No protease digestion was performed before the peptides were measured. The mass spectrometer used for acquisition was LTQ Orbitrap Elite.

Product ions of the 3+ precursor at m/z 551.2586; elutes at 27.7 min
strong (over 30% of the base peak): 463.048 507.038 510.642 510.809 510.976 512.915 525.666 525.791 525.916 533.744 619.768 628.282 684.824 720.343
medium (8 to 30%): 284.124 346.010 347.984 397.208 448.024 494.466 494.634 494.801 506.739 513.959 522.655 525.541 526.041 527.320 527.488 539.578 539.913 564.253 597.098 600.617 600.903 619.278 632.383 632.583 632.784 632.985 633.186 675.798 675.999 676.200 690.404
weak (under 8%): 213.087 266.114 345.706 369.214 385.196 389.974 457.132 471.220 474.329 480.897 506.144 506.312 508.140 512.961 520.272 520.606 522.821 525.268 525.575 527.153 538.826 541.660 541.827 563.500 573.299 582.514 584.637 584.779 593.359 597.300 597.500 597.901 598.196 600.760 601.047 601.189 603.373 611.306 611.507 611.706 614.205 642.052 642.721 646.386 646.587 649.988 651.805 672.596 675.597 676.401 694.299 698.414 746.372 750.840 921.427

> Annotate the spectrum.
y6^2	385.196
y8^2 +GD	471.220
y9^2 +A	506.739
y10^2 +D	564.253
y11^2 +Q	628.282
y12^2 +L	684.824
y13^2 +A	720.343
y14^3 +P	512.915
b2 +DP	213.087
b3 +A	284.124
b4 +L	397.208
b5 +Q	525.268
y11-H2O^2	619.278
y11-NH3^2	619.768
b3-H2O	266.114
b7-NH3	694.299
a4	369.214

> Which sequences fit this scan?
DPALQDAGDSSRKEY
Est. probability: 99%
Other contenders: none in contention